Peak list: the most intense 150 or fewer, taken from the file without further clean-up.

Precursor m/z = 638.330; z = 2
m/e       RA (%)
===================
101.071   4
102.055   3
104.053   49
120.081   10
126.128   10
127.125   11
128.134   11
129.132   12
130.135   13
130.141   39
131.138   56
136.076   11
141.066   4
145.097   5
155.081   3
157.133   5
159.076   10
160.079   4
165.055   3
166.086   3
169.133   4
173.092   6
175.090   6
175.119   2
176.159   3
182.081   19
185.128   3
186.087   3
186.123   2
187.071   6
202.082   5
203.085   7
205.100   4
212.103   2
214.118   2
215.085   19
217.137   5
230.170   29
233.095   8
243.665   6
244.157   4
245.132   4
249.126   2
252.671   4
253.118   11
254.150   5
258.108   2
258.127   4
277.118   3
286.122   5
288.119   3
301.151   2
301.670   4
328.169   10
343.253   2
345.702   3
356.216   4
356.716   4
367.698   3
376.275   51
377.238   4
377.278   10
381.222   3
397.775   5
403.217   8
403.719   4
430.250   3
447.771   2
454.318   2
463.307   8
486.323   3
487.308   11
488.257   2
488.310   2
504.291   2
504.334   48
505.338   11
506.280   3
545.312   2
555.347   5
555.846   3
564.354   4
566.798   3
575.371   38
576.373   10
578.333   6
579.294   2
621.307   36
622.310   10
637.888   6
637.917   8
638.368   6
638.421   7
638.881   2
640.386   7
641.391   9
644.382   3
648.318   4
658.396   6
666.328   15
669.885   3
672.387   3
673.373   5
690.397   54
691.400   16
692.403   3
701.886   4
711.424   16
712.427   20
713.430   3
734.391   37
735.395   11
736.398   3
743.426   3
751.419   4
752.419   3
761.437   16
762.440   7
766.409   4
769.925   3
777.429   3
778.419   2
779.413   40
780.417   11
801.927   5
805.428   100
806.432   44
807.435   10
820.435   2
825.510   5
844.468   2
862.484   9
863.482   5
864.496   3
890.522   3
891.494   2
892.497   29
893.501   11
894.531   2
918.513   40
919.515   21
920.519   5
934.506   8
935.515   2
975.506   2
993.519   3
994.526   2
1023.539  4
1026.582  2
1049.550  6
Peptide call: (+229.16)-YEGSIIMAY (possible)
Precursor neutral mass: 1274.645 Da
Interpreted peaks: y1 (182.081) | y2 (253.118) | b3 (579.294) | b4 (666.328) | b5 (779.413) | b6 (892.497) | b7 (1023.539) | b4-H2O (648.318) | a5 (751.419) | E immonium (102.055) | M immonium (104.053) | Y immonium (136.076) | intact tag (230.170) | reporter (126.128) | reporter (127.125) | reporter (128.134) | reporter (129.132) | reporter (130.135) | reporter (130.141) | reporter (131.138) | a5+i (752.419) | b5+i (780.417) | b6+i (893.501)

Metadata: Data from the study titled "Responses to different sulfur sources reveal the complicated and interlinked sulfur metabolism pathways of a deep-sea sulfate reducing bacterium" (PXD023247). The specimen is from Oceanidesulfovibrio marinus. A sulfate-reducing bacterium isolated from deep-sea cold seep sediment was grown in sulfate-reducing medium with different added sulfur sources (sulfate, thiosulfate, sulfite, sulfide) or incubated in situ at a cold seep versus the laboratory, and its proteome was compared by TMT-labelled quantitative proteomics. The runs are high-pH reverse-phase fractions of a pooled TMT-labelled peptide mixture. Experimental condition: run type: fraction series; strain: CS1; material: cells. Enzyme: trypsin. The peptide ions were fragmented by HCD; the mass spectrometer was Q Exactive Plus.